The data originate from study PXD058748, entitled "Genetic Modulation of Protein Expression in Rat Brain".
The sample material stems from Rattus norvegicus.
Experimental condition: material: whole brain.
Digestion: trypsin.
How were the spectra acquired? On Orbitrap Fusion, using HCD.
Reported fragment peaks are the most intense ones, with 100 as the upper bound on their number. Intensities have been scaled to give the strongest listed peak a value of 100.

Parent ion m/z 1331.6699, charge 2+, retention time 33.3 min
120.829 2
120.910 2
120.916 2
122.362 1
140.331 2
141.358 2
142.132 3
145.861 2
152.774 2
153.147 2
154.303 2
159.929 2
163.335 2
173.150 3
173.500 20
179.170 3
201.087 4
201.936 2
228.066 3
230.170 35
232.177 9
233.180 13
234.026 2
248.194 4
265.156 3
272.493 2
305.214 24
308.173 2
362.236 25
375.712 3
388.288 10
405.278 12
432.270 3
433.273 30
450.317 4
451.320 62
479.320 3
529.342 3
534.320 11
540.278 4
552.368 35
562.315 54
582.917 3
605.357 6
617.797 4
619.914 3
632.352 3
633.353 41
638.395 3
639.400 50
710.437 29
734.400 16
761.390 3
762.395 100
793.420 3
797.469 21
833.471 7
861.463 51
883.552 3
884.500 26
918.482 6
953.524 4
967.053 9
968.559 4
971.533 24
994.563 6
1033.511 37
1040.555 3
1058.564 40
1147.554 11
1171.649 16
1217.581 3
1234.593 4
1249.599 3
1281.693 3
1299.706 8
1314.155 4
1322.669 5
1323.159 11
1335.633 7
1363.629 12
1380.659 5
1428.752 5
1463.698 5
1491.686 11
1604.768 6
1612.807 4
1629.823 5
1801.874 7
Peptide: (tmtpro)-GAEAEVGDNSEQLSSSSASTK(tmtpro), very strong
Explained intensity: 79%
Measured neutral mass: 2661.325 Da
Order not fixed by the main ion series: none
Ion assignments:
- 762.395: b5
- 451.320: y1
- 562.315: b3
- 861.463: b6
- 639.400: y3
- 633.353: b4
- 1058.564: y8
- 1033.511: b8
- 552.368: y2
- 433.273: b2
- 710.437: y4
- 884.500: y6
- 362.236: b1
- 305.214: whole tag
- 971.533: y7
- 797.469: y5
- 734.400: a5
- 1171.649: y9
- 405.278: a2
- 1363.629: b11
- 1491.686: b12
- 1147.554: b9
- 534.320: a3
- 1323.159: parent-NH3²⁺
- 1299.706: y10
- 833.471: a6
- 1335.633: a11
- 1801.874: y15
- 605.357: a4
- 1604.768: b13
- 918.482: b7
- 1629.823: y13
- 1428.752: y11
- 1322.669: parent-H2O²⁺
- 1463.698: a12
- 1612.807: y13-NH3
- 1234.593: b10
- 953.524: y7-H2O
- 201.087: int. AE
- 1040.555: y8-H2O
- 1281.693: y10-H2O